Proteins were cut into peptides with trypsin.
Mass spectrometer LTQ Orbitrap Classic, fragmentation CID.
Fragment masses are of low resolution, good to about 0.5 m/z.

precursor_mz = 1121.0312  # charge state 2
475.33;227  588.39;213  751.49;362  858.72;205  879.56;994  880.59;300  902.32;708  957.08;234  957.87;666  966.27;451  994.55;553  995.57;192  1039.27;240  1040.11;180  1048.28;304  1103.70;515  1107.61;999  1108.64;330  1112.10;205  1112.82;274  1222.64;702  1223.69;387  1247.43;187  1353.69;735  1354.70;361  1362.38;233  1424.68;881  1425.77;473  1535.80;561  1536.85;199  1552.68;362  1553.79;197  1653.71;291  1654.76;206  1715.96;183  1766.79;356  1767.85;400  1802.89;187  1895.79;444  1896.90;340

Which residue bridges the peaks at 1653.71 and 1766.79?
The gap comes to 113.08. The residue that fits is leucine or isoleucine (L/I), residue mass 113.08.

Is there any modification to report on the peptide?
None.

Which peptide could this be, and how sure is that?
  YFQSYQAMDIDKYIEQAK	0.99

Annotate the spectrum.
475.33 -> y4, 588.39 -> y5, 751.49 -> y6, 858.72 -> y14++, 879.56 -> y7, 880.59 -> y7 M+1, 902.32 -> y15++, 957.08 -> y16-H2O++, 966.27 -> y16++, 994.55 -> y8, 995.57 -> y8 M+1, 1107.61 -> y9, 1108.64 -> y9 M+1, 1112.10 -> precursor-H2O++, 1112.82 -> precursor-NH3++, 1222.64 -> y10, 1223.69 -> y10 M+1, 1247.43 -> b10, 1353.69 -> y11, 1354.70 -> y11 M+1, 1362.38 -> b11, 1424.68 -> y12, 1425.77 -> y12 M+1, 1552.68 -> y13, 1553.79 -> y13 M+1, 1653.71 -> b13, 1654.76 -> b13 M+1, 1715.96 -> y14, 1766.79 -> b14, 1767.85 -> b14 M+1, 1802.89 -> y15, 1895.79 -> b15, 1896.90 -> b15 M+1

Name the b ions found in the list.
b10, b11, b13, b14 and b15.

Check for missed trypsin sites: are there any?
The number of missed sites is 1: after K12.